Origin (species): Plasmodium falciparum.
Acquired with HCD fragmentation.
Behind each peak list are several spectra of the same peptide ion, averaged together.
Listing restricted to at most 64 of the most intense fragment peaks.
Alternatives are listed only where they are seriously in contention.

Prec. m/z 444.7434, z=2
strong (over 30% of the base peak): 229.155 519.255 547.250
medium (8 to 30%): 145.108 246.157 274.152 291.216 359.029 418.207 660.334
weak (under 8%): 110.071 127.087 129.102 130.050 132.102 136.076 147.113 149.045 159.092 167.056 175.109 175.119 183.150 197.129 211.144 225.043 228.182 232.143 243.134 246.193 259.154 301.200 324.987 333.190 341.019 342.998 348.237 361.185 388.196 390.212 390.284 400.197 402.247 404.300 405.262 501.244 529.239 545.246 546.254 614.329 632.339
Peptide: [iTRAQ4plex]-ESGELPL
ID confidence: 99%
PTMs: an iTRAQ 4-plex tag on the N-terminus | Formula: C36[13C]3H65N8[15N]O14 | Residues whose order the peaks leave open: none
Fragment annotation: 132.102 is y1, 145.108 is intact tag, 211.144 is y2-H2O, 229.155 is y2, 243.134 is EL internal, 246.157 is a1, 274.152 is b1, 333.190 is a2, 361.185 is b2, 390.212 is a3, 400.197 is b3-H2O, 418.207 is b3, 519.255 is a4, 529.239 is b4-H2O, 547.250 is b4, 632.339 is a5, 660.334 is b5